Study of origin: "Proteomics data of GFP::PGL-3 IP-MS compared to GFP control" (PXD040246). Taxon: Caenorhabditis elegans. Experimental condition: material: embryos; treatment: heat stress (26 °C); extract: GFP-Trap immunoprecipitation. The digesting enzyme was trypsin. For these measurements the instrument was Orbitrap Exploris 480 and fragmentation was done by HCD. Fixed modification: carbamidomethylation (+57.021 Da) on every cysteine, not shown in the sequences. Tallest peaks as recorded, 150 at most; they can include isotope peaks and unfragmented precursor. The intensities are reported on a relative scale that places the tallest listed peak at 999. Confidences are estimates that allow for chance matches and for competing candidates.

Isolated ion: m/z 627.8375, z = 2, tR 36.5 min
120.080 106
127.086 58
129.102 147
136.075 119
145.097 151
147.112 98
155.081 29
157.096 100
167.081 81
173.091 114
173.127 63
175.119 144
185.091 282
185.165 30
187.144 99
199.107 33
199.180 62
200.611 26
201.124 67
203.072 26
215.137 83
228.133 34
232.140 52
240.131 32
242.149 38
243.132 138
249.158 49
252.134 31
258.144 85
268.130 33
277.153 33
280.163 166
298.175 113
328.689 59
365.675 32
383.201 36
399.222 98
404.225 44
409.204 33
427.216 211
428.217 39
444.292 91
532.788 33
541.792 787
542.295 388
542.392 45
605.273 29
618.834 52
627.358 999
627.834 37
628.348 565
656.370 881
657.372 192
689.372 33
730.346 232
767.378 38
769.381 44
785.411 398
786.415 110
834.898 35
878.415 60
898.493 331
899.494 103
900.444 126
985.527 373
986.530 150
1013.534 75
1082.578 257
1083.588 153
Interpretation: ATPSIEPDLVGR [confident]
Modified residues: none
Monoisotopic mass: 1253.6616 Da
Precursor mass error: -0.9 ppm
Share of listed intensity explained: 66%
Bonds covered: 8 of 11
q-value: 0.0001
Source protein: Tensin homolog (tns-1, H2L045)
Position in protein: 466-477
Taxon: Caenorhabditis elegans
Observed mass: 1253.660 Da
Order not fixed by the main ion series: A1-T2, P7-D8, L9-V10
What each peak is:
129.10  int VG-CO
145.10  a2
155.08  b2-H2O
157.10  int VG
167.08  int PS-H2O
173.09  b2
173.13  int SI-CO
175.12  y1
185.09  int PS
199.11  int TP
201.12  int SI
215.14  int IE-CO
232.14  y2
242.15  a3
243.13  int IE
252.13  b3-H2O
280.16  int PSI-H2O
298.18  int PSI
328.69  y6^2+
399.22  int TPSI
427.22  int PSIE
428.22  int PSIE isotope
444.29  y4
532.79  y10-H2O^2+
541.79  y10^2+
542.30  y10^2+ isotope
618.83  p-H2O^2+
627.83  p^2+
656.37  y6
657.37  y6 isotope
785.41  y7
786.42  y7 isotope
898.49  y8
899.49  y8 isotope
985.53  y9
986.53  y9 isotope
1082.58  y10
1083.59  y10 isotope